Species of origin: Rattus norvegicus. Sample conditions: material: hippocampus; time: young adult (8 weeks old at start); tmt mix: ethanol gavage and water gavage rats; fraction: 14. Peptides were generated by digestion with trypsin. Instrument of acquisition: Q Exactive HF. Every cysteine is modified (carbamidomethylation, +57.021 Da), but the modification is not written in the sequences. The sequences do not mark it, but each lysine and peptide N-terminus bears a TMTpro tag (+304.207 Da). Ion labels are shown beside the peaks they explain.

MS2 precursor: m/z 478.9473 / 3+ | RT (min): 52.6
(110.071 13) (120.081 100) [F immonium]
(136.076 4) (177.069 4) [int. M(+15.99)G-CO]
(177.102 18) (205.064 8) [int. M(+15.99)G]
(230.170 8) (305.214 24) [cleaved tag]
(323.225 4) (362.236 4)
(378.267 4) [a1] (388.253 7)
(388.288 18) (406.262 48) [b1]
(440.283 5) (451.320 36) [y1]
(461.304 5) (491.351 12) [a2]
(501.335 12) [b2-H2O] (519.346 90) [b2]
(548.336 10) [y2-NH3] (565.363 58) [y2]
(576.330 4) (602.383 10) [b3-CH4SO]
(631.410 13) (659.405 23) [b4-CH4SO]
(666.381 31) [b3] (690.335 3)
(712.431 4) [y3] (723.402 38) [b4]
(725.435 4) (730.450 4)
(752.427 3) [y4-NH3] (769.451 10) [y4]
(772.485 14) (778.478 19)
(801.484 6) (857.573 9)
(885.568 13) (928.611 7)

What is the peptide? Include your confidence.
1) TIM(+15.99)GFNK: high

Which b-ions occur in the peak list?
b1, b2, b3 and b4.

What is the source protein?
Very-long-chain 3-oxoacyl-CoA reductase (Hsd17b12, Q6P7R8), residues 293 to 299.

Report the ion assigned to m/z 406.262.
At m/z 406.262 the ion is b1, which denotes the first residue (T), charge 1+.